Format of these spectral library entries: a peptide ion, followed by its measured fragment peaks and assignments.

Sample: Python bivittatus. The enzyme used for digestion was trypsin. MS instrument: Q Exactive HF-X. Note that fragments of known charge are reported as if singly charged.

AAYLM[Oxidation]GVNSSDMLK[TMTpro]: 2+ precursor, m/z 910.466
{136.08, 87} <immonium Y> / {180.10, 13} / {205.06, 13} <int. M[Oxidation]G> / {230.17, 12} / {249.16, 7} / {261.12, 18} <int. LM[Oxidation]> /
{276.14, 11} / {290.12, 7} / {304.13, 17} <int. M[Oxidation]GV> / {305.21, 10} <tag ion> / {306.14, 64} <b(3)> / {318.15, 10} <int. LM[Oxidation]G> /
{348.19, 6} <int. AYL> / {360.19, 7} / {388.29, 7} / {389.22, 8} / {391.23, 9} <a(4)> / {419.23, 16} <b(4)> /
{424.19, 10} <int. YLM[Oxidation]> / {451.32, 100} <y(1)> / {495.23, 6} <int. AYLM[Oxidation]> / {502.27, 10} <b(5)-CH4SO> / {552.29, 6} / {559.29, 12} <b(6)-CH4SO> /
{564.40, 44} <y(2)> / {566.26, 7} <b(5)> / {623.29, 7} <b(6)> / {630.36, 6} / {658.36, 11} <b(7)-CH4SO> / {695.44, 42} <y(3)> /
{810.47, 25} <y(4)> / {897.50, 33} <y(5)> / {984.54, 34} <y(6)> / {1081.55, 12} <y(7)-NH3> / {1098.58, 61} <y(7)> / {1197.65, 9} <y(8)> /
{1237.64, 6} <y(9)-NH3> / {1254.67, 32} <y(9)> / {1337.71, 11} <y(10)-CH4SO> / {1401.70, 6} <y(10)>
How sure: very high